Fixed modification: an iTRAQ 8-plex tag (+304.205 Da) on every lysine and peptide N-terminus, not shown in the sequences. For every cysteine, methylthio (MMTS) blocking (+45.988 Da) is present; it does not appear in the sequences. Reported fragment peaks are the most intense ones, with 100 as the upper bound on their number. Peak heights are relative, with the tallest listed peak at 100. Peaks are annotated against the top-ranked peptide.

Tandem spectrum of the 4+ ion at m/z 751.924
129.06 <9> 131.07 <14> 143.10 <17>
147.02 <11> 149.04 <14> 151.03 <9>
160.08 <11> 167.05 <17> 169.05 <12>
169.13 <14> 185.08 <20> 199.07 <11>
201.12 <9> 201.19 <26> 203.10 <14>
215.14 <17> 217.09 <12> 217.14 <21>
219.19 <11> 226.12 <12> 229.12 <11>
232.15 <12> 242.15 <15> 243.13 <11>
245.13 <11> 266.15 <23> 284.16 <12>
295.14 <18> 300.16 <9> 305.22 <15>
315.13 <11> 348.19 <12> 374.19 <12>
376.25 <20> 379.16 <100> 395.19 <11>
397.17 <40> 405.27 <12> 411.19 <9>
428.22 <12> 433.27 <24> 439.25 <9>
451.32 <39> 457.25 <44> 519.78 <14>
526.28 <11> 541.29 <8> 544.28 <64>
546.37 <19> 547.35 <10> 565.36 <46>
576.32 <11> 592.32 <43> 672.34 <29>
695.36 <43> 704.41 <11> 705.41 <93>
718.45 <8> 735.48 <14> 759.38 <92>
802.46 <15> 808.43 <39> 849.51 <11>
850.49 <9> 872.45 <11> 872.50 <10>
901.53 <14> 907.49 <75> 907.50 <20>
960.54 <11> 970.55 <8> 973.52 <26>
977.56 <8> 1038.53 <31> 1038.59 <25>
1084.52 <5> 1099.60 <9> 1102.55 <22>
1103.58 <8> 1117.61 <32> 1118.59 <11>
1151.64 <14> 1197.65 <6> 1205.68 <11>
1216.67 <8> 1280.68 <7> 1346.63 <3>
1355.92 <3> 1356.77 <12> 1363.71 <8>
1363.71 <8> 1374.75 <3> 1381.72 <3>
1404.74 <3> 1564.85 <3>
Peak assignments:
451.32  y1 +K
565.36  y2 +N
849.51  y5 +NGL
977.56  y6 +Q
1205.68  y8 +DL
376.25  b1 +A
592.32  b3 +SE
705.41  b4 +L
802.46  b5 +P
901.53  b6 +V
1117.61  b8 +SE
1216.67  b9 +V
1374.75  b11 +AS
547.35  y2-H2O
960.54  y6-NH3
850.49  y13-H2O^2
970.55  b7-H2O
1099.60  b8-H2O
315.13  int. QAD
Plausible peptides:
* ASELPVSEVASILQADLQNGLNK (prob. 99%)
Mods: only the fixed ones
Share of listed intensity explained: 22%
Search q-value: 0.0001
Protein: Calcium-transporting ATPase type 2C member 1 (ATP2C1, P98194)
Species: Homo sapiens
Residues the ladder does not order: S2-E3, S7-E8, A10-S11, I12-A15, D16-L17, N19-L21

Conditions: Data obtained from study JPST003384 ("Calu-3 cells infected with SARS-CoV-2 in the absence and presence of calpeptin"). The sample derives from Homo sapiens. Recorded for this sample: strain: Calu-3; material: cells. The proteins were cleaved with trypsin. Spectrometer: TripleTOF 5600.